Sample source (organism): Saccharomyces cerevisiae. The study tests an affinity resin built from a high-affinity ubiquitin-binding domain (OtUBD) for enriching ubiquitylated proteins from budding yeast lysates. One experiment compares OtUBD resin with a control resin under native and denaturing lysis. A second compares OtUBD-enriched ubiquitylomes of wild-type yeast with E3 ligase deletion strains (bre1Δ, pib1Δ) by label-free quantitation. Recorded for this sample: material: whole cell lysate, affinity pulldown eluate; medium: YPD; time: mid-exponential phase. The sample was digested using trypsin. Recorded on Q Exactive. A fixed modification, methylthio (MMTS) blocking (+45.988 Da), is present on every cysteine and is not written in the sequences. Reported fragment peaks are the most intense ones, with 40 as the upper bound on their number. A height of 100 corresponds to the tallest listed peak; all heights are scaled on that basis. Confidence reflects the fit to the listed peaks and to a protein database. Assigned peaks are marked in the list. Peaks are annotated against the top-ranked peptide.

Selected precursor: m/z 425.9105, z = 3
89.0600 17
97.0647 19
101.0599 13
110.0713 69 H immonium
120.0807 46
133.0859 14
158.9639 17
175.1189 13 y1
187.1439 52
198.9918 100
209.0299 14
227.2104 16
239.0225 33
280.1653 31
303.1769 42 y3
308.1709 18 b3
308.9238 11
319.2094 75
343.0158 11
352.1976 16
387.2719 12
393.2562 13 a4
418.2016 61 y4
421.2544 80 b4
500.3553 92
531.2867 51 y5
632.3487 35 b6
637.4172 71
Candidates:
  HGLIPNLLDAGR (99%)
Mods: none
Chemical formula: C56H94N18O16
Theoretical neutral mass: 1274.7095 Da
Bonds covered: 7 of 11
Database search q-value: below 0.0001
Observed mass: 1274.710 Da
Order not shown by the fragments: H1-L3, P5-N6, A10-G11